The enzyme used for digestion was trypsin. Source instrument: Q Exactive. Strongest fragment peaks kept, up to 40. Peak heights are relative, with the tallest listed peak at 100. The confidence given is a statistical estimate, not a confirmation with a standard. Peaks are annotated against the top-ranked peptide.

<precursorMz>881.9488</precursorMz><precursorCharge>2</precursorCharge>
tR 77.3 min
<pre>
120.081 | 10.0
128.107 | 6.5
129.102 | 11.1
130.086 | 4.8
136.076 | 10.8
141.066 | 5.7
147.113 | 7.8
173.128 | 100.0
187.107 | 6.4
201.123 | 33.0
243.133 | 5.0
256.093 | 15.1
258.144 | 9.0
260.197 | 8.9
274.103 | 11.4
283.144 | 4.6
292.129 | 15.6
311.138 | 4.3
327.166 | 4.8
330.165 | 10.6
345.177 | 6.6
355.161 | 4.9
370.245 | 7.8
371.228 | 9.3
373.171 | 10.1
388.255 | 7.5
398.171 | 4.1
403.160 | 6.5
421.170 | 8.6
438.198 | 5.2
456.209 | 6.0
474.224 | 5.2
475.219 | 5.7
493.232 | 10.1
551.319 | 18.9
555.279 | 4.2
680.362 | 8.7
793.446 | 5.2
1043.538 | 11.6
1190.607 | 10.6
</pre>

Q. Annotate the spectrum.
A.
y1: 147.113
y2: 260.197
y3: 388.255
y4: 551.319
y5: 680.362
y6: 793.446
y8: 1043.538
y9: 1190.607
b2: 201.123
b3: 258.144
y1-H2O: 129.102
y1-NH3: 130.086
y3-H2O: 370.245
y3-NH3: 371.228
b5-H2O: 456.209
b6-H2O: 555.279
a2: 173.128
int. LE: 243.133
int. GTD-H2O: 256.093
int. GTD: 274.103
int. FY-CO: 283.144
int. YQ: 292.129
int. FY: 311.138
int. SLE: 330.165
int. VGTD: 373.171
int. FYS: 398.171
int. EYQ-H2O: 403.160
int. EYQ: 421.170
int. YSLE: 493.232
imm F: 120.081
imm Y: 136.076

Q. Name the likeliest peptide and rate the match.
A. TVGTDVFYSLEYQIK
Estimated probability: 0.98

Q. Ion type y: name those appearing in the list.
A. y1, y2, y3, y4, y5, y6, y8 and y9.

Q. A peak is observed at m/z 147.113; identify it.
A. The ion y1 accounts for m/z 147.113: the last residue (K), charge 1+.